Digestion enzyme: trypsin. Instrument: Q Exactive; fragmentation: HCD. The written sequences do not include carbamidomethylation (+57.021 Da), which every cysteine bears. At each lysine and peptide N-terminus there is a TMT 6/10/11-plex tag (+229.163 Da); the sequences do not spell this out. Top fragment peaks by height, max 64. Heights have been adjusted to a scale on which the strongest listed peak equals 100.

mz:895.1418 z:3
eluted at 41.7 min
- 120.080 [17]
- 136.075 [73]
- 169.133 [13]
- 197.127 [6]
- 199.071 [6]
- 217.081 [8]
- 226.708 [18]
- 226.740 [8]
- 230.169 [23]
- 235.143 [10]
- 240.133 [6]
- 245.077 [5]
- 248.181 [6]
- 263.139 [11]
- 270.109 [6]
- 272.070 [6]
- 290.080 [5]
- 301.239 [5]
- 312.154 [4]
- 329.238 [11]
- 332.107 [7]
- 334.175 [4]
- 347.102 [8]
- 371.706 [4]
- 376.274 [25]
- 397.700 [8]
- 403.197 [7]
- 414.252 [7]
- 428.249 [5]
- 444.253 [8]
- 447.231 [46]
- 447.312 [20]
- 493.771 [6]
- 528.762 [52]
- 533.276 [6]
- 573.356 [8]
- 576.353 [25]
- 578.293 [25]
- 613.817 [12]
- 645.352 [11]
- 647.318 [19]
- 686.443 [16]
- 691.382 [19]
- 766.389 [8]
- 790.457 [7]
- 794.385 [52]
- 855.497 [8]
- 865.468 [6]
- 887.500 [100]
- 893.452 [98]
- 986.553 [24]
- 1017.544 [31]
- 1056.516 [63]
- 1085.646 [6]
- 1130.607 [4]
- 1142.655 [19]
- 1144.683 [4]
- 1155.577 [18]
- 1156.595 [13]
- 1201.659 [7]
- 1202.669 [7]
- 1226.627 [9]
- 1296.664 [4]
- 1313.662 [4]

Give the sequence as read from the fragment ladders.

For precursor m/z 895.1418 and charge 3+: neutral mass 2682.404 Da.

The y series goes from the C-terminus, and its starting value is water plus a proton (19.018):
y1 376.274: +357.256 = K(+229.16)
y2 447.312: +71.038 = A
y3 576.353: +129.041 = E
y4 691.382: +115.029 = D
y5 790.457: +99.075 = V
y6 887.500: +97.043 = P
y8 1085.646: +198.146 = possibly V + V
y9 1142.655: +57.009 = G
Step from the final y ion to the whole peptide (MH+): 1540.76 = a gap of unknown composition

Take a proton (1.007) as the start and read the b series from the N-terminus:
b? 533.276: +532.269 = a gap of unknown composition
b? 647.318: +114.042 = N
b? 794.385: +147.067 = F
b? 893.452: +99.067 = V
b? 1056.516: +163.064 = Y
b? 1155.577: +99.061 = V
b? 1226.627: +71.050 = A
b? 1313.662: +87.035 = S

Between the cleavages of b 1313.662 and y 1142.655, by the precursor mass: 228.10 = perhaps D + L/I, or E + V, or M + P, or N + N (order unknown)

These singly charged ions give only part of the sequence: [gap 532.269]NFVYVAS[gap 228.10]G[gap 198.146]PVDEAK.

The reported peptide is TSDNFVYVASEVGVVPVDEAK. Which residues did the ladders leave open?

The gap of 532.269 is [TMT6plex]-TSD, calculated 532.270.
The gap of 228.10 is EV, calculated 228.111.
The gap of 198.146 is VV, calculated 198.137.
Total: 2682.416 Da calculated, 2682.404 Da from the precursor.

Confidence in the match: 99%
Fragment assignments:
- y6, 887.500
- b6, 893.452
- immonium Y, 136.075
- b7, 1056.516
- b5, 794.385
- y1, 376.274
- y3, 576.353
- cleaved tag, 230.169
- y2, 447.312
- y4, 691.382
- y9, 1142.655
- b4, 647.318
- b8, 1155.577
- immonium F, 120.080
- b8 isotope, 1156.595
- internal-VP-CO, 169.133
- internal-VY, 263.139
- internal-VY-CO, 235.143
- b9, 1226.627
- internal-SE, 217.081
- a5, 766.389
- y6 2+, 444.253
- y5, 790.457
- b3, 533.276
- y8, 1085.646
- internal-VP, 197.127
- internal-SE-H2O, 199.071
- a6, 865.468
- internal-DE, 245.077
- internal-YVA, 334.175
- internal-PVD, 312.154
- b10, 1313.662